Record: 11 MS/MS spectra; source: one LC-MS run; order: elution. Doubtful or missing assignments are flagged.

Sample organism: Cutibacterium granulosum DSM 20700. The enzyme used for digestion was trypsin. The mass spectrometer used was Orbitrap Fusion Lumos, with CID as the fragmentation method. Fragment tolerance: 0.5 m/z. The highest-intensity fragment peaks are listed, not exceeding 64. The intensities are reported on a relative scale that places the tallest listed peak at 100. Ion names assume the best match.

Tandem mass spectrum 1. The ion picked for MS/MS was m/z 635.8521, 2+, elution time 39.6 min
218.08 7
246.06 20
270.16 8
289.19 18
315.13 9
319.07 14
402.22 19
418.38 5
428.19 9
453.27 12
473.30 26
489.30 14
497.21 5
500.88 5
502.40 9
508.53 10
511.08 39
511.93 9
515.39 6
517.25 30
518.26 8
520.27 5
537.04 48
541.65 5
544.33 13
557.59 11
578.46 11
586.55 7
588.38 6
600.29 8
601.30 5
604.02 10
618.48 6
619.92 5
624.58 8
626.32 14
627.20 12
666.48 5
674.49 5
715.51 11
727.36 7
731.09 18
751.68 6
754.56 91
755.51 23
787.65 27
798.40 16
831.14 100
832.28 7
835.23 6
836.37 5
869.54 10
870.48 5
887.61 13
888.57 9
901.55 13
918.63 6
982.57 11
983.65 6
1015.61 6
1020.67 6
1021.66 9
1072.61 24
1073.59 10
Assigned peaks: y3 (289.19) | y4 (402.22) | y5 (473.30) | y6 (544.33) | y8 (754.56) | y9 (901.55) | y11 (1015.61) | y11^2 (508.53) | y12 (1072.61) | y12^2 (537.04) | y13^2 (586.55) | b6 (517.25) | b8 (727.36) | b9 (798.40) | b10 (869.54) | b11 (982.57) | b12-H2O (1021.66) | a6 (489.30) | b6+i (518.26) | y8+i (755.51) | b10+i (870.48) | b11+i (983.65) | y12+i (1073.59)
Candidate: VVGGGM(ox)PLAALGGR [secure, 99%]
Modified residues: oxidation on M6 | Precursor error: +2.6 ppm | Bond coverage: 9 of 13

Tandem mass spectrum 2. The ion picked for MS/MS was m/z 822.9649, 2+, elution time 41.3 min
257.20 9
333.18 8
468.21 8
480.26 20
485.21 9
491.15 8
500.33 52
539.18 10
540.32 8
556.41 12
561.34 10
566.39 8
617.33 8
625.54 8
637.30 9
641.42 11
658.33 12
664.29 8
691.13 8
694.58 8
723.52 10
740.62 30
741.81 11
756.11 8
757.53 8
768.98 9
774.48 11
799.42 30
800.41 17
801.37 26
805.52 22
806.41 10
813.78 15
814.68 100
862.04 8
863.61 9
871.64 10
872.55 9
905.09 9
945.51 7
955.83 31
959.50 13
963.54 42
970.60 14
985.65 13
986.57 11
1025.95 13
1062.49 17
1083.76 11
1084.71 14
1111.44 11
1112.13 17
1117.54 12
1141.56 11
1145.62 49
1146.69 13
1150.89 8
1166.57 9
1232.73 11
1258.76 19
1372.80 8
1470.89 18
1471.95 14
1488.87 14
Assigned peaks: y4 (500.33) | y8 (871.64) | y9 (970.60) | y10 (1083.76) | y14 (1488.87) | b7 (774.48) | b9 (959.50) | b9^2 (480.26) | b11 (1145.62) | b12 (1258.76) | b14 (1470.89) | y2-NH3 (257.20) | b6-NH3 (658.33) | b11+i (1146.69) | b14+i (1471.95)
Candidate: RYGGQIVNAGEIIVR [secure, 99%]
Modified residues: none | Precursor error: +2.7 ppm | Bond coverage: 8 of 14 | Taxon: Cutibacterium granulosum

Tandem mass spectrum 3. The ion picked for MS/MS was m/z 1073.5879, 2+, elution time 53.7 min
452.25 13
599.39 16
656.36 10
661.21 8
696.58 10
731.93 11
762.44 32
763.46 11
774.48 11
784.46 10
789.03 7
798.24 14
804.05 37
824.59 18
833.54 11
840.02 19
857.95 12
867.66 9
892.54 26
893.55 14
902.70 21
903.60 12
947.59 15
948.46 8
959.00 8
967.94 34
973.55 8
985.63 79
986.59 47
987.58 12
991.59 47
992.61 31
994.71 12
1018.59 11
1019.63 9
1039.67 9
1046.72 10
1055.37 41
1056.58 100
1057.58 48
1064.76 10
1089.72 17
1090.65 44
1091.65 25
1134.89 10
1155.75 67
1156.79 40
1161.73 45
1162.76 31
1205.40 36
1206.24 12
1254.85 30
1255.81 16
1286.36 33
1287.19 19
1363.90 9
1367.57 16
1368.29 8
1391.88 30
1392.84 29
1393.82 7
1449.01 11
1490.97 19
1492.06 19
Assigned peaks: y7 (774.48) | y9 (985.63) | y10 (1056.58) | y11 (1155.75) | y12 (1254.85) | y13 (1391.88) | y13^2 (696.58) | y14 (1490.97) | y17^2 (867.66) | b7 (656.36) | b9 (892.54) | b10 (991.59) | b11 (1090.65) | b12 (1161.73) | y10-NH3 (1039.67) | b5-H2O (452.25) | b10-H2O (973.55) | precursor-H2O^2 (1064.76) | b9+i (893.55) | y9+i (986.59) | b10+i (992.61) | y10+i (1057.58) | b11+i (1091.65) | y11+i (1156.79) | b12+i (1162.76) | y12+i (1255.81) | y13+i (1392.84) | y14+i (1492.06)
Candidate: LLDAGADVHVVAPNSGIQLTR [secure, 99%]
Modified residues: none | Precursor error: +3.3 ppm | Bond coverage: 8 of 20

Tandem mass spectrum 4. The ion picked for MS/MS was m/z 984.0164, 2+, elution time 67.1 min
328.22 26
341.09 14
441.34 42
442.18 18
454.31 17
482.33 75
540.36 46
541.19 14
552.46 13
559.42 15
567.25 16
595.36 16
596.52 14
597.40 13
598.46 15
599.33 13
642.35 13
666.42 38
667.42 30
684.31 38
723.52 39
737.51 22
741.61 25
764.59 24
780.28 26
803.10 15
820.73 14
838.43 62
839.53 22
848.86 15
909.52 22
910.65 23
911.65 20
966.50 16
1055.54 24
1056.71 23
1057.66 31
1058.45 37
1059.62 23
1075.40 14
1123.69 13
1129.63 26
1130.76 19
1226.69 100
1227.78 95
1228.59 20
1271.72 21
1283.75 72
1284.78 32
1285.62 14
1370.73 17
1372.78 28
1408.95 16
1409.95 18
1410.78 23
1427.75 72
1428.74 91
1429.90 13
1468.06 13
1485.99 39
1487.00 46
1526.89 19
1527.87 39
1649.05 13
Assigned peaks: y4 (482.33) | y5 (595.36) | y6 (666.42) | y7 (737.51) | y10 (1058.45) | y12 (1226.69) | y13 (1283.75) | y13^2 (642.35) | y14 (1370.73) | y15 (1427.75) | y16 (1526.89) | y17^2 (820.73) | b3 (328.22) | b4 (441.34) | b5 (540.36) | b6 (597.40) | b7 (684.31) | b8 (741.61) | b10 (909.52) | b11 (966.50) | b15 (1372.78) | b16 (1485.99) | b17 (1649.05) | y15-NH3 (1410.78) | b8-H2O (723.52) | y8 or b9 (838.43) | y11 or b12 (1129.63) | b5+i (541.19) | y10+i (1059.62) | y12+i (1227.78) | y13+i (1284.78) | b16+i (1487.00)
Candidate: DVIIVGSGPAGYTAAIYSGR [secure, 99%]
Modified residues: none | Precursor error: +1.1 ppm | Bond coverage: 13 of 19 | Taxon: Cutibacterium granulosum

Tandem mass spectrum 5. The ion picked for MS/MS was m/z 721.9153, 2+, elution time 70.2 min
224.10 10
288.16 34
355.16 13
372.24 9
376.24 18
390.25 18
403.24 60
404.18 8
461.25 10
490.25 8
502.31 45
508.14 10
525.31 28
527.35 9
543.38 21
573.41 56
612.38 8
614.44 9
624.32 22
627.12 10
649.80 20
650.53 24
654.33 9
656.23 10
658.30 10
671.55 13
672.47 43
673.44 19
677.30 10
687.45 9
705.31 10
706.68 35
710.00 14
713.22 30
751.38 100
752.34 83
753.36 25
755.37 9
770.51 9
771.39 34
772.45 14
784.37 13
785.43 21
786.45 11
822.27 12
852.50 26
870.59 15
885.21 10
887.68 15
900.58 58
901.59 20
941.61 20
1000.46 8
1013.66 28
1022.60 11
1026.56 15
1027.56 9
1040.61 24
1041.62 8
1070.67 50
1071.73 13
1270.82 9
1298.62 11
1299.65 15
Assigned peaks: y2 (288.16) | y3 (403.24) | y4 (502.31) | y5 (573.41) | y6 (672.47) | y7 (785.43) | y8 (900.58) | y9 (1013.66) | y10 (1070.67) | y12 (1270.82) | b6 (543.38) | b7 (658.30) | b8 (771.39) | b9 (870.59) | b10 (941.61) | b11 (1040.61) | b4-H2O (355.16) | b6-H2O (525.31) | b9-H2O (852.50) | b11-H2O (1022.60) | precursor-H2O^2 (713.22) | y3+i (404.18) | y6+i (673.44) | b8+i (772.45) | y7+i (786.45) | y8+i (901.59) | b11+i (1041.62) | y10+i (1071.73)
Candidate: ATSLGIDIVAVDLR [secure, 99%]
Modified residues: none | Precursor error: +1.4 ppm | Bond coverage: 10 of 13 | Taxon: Cutibacterium granulosum

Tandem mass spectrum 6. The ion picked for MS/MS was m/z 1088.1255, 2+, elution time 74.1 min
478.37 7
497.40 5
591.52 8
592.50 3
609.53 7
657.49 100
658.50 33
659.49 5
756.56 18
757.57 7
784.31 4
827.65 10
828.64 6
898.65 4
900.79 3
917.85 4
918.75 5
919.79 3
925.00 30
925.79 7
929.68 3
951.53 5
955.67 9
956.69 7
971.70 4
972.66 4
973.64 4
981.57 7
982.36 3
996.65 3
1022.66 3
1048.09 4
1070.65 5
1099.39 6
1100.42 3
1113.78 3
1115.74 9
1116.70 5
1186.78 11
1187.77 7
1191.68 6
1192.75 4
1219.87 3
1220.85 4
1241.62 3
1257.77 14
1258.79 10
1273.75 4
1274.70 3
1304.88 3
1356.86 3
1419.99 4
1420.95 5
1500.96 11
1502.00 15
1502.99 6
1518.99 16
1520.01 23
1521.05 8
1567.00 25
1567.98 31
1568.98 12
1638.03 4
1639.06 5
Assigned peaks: y6 (657.49) | y7 (756.56) | y8 (827.65) | y9 (898.65) | y10 (955.67) | y11 (1115.74) | y12 (1186.78) | y13 (1257.77) | y14 (1356.86) | y16 (1567.00) | y17 (1638.03) | y19^2 (925.00) | b6 (609.53) | b9 (918.75) | b12 (1220.85) | b15 (1419.99) | b16 (1518.99) | b6-H2O (591.52) | b9-H2O (900.79) | b10-H2O (971.70) | b16-H2O (1500.96) | b16-NH3 (1502.00) | y6+i (658.50) | y7+i (757.57) | y8+i (828.64) | b9+i (919.79) | y10+i (956.69) | y11+i (1116.70) | y12+i (1187.77) | y13+i (1258.79) | b16-NH3+i (1502.99) | y16+i (1567.98) | y17+i (1639.06)
Candidate: ITLPLAPLVAAC(cam)GAAVPQLSGR [secure, 99%]
Modified residues: carbamidomethylation on C12 | Precursor error: +5.5 ppm | Bond coverage: 12 of 21 | Taxon: Cutibacterium granulosum

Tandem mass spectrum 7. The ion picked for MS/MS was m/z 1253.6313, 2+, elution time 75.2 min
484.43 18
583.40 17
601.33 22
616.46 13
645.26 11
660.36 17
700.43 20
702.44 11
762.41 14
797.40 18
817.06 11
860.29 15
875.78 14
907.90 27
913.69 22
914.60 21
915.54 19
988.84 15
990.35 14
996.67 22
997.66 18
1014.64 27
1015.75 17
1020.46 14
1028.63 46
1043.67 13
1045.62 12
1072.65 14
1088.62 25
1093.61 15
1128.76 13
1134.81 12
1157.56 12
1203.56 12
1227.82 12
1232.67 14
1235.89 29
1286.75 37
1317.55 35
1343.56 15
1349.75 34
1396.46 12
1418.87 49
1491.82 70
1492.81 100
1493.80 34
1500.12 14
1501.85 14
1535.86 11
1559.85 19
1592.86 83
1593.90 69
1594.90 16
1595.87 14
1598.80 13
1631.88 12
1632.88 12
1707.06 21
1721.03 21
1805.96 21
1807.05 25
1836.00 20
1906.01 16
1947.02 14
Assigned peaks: y5 (660.36) | y9 (1028.63) | y10 (1157.56) | y11 (1317.55) | y12 (1418.87) | y14 (1631.88) | b7 (762.41) | b10 (1088.62) | b12 (1349.75) | a18 (1947.02) | y14+i (1632.88)
Candidate: SEAIYVVLNVTC(cam)EPATVQEIDR [probable, 90%]
Modified residues: carbamidomethylation on C12 | Precursor error: +2.4 ppm | Bond coverage: 7 of 21 | Taxon: Cutibacterium granulosum

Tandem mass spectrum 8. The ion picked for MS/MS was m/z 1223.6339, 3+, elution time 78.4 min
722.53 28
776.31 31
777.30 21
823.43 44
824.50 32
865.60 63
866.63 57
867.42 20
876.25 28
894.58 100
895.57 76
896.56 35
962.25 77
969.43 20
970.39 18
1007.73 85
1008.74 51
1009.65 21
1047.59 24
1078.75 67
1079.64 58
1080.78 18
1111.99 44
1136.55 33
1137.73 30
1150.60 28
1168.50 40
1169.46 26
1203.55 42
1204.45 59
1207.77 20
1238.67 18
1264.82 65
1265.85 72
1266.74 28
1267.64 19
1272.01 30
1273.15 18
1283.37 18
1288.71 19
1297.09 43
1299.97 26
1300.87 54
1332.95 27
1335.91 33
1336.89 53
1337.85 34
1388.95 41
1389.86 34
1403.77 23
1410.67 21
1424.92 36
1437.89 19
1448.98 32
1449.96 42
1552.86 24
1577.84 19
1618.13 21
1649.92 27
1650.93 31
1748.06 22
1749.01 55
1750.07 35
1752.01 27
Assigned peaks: y6 (722.53) | y7 (823.43) | y8 (894.58) | y9 (1007.73) | y10 (1078.75) | y11 (1264.82) | y12 (1335.91) | y13 (1448.98) | y14 (1577.84) | y16 (1748.06) | b8 (865.60) | b12 (1299.97) | b14^2 (776.31) | b24^2 (1203.55) | y9+i (1008.74) | y10+i (1079.64)
Candidate: NARPIVVDATVYHNAGAGDVAELAWAIATGVEYVR [probable, 90%]
Modified residues: none | Precursor error: +1.4 ppm | Bond coverage: 13 of 34

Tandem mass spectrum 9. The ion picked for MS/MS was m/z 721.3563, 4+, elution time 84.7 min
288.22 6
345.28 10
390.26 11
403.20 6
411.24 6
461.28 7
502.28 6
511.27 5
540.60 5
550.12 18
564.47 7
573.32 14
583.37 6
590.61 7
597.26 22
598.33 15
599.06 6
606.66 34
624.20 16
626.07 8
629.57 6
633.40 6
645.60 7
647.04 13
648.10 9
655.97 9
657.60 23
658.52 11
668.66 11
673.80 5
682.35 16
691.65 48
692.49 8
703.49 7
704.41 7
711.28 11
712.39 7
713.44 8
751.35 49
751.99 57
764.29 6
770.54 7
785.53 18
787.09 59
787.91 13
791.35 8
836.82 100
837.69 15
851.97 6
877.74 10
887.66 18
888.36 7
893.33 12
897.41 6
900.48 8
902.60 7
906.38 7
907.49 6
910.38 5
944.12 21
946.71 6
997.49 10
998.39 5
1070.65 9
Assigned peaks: y3 (403.20) | y6 (764.29) | y11^2 (657.60) | y13^2 (751.35) | y14^2 (787.09) | y15^2 (836.82) | y16^2 (893.33) | b6 (711.28) | b11^2 (606.66) | b12^2 (655.97) | b13^2 (691.65) | b15^2 (785.53) | b13-H2O^2 (682.35) | y4 or b10^2 (550.12) | b9 or y8-NH3 (997.49)
Candidate: VHTDEETGQTIVAGMGELHLDVFIDR [probable, 90%]
Modified residues: none | Precursor error: +1.5 ppm | Bond coverage: 8 of 25 | Taxon: Cutibacterium granulosum

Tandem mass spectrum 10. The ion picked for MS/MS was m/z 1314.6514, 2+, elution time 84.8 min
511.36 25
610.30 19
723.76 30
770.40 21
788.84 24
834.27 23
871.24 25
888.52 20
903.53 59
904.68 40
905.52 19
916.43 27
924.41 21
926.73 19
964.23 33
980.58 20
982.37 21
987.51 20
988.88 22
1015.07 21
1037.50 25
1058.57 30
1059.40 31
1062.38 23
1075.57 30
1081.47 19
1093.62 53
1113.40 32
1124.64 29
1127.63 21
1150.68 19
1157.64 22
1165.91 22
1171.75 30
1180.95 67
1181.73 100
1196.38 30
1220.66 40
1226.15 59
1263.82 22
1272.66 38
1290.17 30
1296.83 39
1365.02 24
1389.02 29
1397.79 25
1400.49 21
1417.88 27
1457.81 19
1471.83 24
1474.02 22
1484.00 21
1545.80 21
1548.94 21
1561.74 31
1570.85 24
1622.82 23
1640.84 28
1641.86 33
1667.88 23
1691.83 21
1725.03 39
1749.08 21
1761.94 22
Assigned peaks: y8 (916.43) | y9 (987.51) | y10 (1058.57) | y11 (1157.64) | y12 (1272.66) | y16 (1640.84) | b11 (1059.40) | b15 (1471.83) | b16 (1570.85) | b17 (1641.86) | y16-H2O (1622.82)
Candidate: AAGYEPGKDVALALDVAASEFYADGK [probable, 90%]
Modified residues: none | Precursor error: +4.8 ppm | Bond coverage: 7 of 25 | Taxon: Cutibacterium granulosum

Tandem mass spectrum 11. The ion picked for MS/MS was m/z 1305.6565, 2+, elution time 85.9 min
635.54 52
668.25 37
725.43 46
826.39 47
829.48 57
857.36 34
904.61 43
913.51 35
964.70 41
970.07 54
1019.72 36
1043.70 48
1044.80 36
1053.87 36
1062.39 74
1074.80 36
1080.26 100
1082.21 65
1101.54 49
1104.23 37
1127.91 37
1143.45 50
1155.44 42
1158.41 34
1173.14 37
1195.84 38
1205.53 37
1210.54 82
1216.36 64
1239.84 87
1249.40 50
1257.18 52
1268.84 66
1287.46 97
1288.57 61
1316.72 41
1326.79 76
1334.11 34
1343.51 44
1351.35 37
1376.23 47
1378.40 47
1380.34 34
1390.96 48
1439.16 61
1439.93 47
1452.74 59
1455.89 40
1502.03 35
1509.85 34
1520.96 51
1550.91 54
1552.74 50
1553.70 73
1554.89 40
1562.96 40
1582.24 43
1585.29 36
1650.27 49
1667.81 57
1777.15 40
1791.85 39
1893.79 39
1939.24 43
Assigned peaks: y8 (826.39) | y13 (1326.79) | y15 (1552.74) | b9-NH3 (913.51)
Candidate: QLGIGYANLGALLMAQGLGYDSDGGR [uncertain, 60%]; or anything else [uncertain, 40%]